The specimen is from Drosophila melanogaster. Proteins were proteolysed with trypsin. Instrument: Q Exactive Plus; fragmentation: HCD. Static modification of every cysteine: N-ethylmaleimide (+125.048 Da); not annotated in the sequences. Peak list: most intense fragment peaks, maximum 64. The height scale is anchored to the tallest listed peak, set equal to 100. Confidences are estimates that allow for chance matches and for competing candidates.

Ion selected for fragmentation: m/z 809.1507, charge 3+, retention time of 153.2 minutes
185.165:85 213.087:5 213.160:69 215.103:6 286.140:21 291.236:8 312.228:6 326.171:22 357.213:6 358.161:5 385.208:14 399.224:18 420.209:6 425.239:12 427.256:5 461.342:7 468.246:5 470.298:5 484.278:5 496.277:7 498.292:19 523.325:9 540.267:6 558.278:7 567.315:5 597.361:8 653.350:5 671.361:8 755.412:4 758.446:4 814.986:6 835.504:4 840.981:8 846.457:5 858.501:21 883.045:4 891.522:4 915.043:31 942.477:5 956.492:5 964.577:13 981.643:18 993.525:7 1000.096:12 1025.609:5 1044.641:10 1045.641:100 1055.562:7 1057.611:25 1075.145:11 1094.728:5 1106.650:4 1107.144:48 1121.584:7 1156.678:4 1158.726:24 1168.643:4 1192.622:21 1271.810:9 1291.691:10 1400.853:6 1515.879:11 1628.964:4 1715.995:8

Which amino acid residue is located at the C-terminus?
The residue is lysine (K).

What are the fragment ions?
291.236,y2
461.342,y4
835.504,y7
1045.641,y9
523.325,y9(2+)
1158.726,y10
1271.810,y11
1400.853,y12
1515.879,y13
758.446,y13(2+)
1628.964,y14
814.986,y14(2+)
1715.995,y15
858.501,y15(2+)
915.043,y16(2+)
964.577,y17(2+)
1000.096,y18(2+)
1057.611,y19(2+)
1107.144,y20(2+)
1156.678,y21(2+)
213.160,b2
312.228,b3
427.256,b4
498.292,b5
597.361,b6
981.643,y9-CH4SO
1094.728,y10-CH4SO
883.045,y16-CH4SO(2+)
1025.609,y19-CH4SO(2+)
1075.145,y20-CH4SO(2+)
185.165,a2
470.298,a5
215.103,internal-VD
286.140,internal-VDA
358.161,internal-LDE
385.208,internal-VVDA
399.224,internal-DAVL

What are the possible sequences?
IVVDAVLSLDELLPLNM[+15.9949]IGIK[+8.0142]K[+8.0142] (99%)